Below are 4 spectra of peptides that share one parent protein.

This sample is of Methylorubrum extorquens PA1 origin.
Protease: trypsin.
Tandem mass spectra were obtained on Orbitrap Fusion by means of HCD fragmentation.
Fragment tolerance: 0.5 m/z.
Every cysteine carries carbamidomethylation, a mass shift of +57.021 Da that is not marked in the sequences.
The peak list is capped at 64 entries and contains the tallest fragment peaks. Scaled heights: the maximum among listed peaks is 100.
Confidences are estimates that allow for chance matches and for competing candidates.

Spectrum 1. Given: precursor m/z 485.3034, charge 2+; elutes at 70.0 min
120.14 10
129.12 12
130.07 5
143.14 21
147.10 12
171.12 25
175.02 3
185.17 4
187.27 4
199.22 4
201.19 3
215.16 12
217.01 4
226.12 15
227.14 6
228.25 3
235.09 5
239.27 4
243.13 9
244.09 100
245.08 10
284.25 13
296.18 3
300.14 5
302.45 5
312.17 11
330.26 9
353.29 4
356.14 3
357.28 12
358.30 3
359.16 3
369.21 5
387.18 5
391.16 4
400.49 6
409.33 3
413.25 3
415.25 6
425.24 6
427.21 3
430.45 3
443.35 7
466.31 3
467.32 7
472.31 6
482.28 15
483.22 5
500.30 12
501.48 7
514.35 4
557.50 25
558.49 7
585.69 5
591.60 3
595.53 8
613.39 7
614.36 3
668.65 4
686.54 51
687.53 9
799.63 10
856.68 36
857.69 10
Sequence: LGIESIIPK - 99%
Annotation:
m/z 129.12: y1-H2O
m/z 143.14: a2
m/z 147.10: y1
m/z 171.12: b2
m/z 226.12: y2-H2O
m/z 244.09: y2
m/z 284.25: b3
m/z 357.28: y3
m/z 358.30: y3 isotope
m/z 413.25: b4
m/z 472.31: a5
m/z 482.28: b5-H2O
m/z 483.22: b5-H2O isotope
m/z 500.30: b5
m/z 557.50: y5
m/z 558.49: y5 isotope
m/z 613.39: b6
m/z 614.36: b6 isotope
m/z 686.54: y6
m/z 687.53: y6 isotope
m/z 799.63: y7
m/z 856.68: y8
m/z 857.69: y8 isotope

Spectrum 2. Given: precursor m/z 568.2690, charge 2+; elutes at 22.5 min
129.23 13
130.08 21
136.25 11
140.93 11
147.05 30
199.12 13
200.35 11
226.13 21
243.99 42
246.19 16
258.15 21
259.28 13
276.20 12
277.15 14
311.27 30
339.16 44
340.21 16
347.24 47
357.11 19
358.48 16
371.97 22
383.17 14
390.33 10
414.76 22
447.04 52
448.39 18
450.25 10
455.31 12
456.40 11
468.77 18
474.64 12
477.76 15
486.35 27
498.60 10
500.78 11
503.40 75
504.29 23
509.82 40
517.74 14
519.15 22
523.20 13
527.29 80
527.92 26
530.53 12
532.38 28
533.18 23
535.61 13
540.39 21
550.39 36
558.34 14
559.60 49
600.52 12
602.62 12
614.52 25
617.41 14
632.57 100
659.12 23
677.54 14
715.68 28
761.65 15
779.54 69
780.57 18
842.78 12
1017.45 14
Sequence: ENIM[Oxidation]EGVAEK - 99%
Annotation:
m/z 129.23: y1-H2O
m/z 147.05: y1
m/z 226.13: b2-H2O
m/z 243.99: b2
m/z 258.15: y2-H2O
m/z 276.20: y2
m/z 339.16: b3-H2O
m/z 347.24: y3
m/z 357.11: b3
m/z 390.33: y7^2+
m/z 447.04: y8^2+
m/z 486.35: b4-H2O or y5-NH3
m/z 503.40: y5
m/z 559.60: p-H2O^2+
m/z 632.57: y6
m/z 779.54: y7
m/z 780.57: y7 isotope

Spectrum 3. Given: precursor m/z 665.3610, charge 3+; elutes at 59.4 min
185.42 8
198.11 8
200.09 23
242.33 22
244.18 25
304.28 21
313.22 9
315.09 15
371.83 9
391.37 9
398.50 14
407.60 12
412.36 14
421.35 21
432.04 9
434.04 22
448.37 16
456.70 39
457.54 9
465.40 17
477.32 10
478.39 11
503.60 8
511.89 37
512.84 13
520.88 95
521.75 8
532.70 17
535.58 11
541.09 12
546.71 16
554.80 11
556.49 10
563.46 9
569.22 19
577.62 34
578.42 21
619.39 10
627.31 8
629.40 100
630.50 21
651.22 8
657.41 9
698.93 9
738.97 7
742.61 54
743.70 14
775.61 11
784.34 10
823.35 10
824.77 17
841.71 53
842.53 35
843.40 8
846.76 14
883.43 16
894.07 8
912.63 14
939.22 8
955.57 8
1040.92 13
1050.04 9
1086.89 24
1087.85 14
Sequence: QNNKVDAAAQIVIPIDER - 99%
Annotation:
m/z 304.28: y2
m/z 421.35: b8^2+ or y7^2+
m/z 456.70: b9^2+
m/z 511.89: b10-H2O^2+
m/z 520.88: b10^2+
m/z 577.62: y10^2+ or b11^2+
m/z 627.31: b12^2+
m/z 629.40: y5
m/z 630.50: y5 isotope
m/z 742.61: y6
m/z 743.70: y6 isotope
m/z 841.71: y7
m/z 842.53: y7 isotope
m/z 912.63: b9

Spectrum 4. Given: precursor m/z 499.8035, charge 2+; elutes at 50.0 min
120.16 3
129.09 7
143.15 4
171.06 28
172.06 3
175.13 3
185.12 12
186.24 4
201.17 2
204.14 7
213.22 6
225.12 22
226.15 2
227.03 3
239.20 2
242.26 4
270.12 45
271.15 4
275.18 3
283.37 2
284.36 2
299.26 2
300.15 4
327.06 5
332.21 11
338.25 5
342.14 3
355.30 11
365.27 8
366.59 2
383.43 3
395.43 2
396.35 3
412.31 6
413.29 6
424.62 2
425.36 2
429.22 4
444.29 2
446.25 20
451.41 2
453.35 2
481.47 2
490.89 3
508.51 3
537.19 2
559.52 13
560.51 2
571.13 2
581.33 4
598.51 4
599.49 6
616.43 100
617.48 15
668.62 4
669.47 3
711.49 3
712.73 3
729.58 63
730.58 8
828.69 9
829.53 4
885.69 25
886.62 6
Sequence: IGVLGINGAGK - 99%
Annotation:
m/z 143.15: a2
m/z 171.06: b2
m/z 204.14: y2
m/z 242.26: a3
m/z 270.12: b3
m/z 275.18: y3
m/z 332.21: y4
m/z 355.30: a4
m/z 365.27: b4-H2O or y8^2+
m/z 383.43: b4
m/z 429.22: y5-NH3
m/z 446.25: y5
m/z 559.52: y6
m/z 560.51: y6 isotope
m/z 616.43: y7
m/z 617.48: y7 isotope
m/z 729.58: y8
m/z 730.58: y8 isotope
m/z 828.69: y9
m/z 829.53: y9 isotope
m/z 885.69: y10
m/z 886.62: y10 isotope

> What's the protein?
Energy-dependent translational throttle protein EttA (ettA, A0A1S1P0Y7).

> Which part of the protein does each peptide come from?
IGVLGINGAGK (36-46), ENIMEGVAEK (89-98), QNNKVDAAAQIVIPIDER (296-313), LGIESIIPK (533-541).

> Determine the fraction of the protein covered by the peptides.
The covered part amounts to 48 of 550 residues (9%).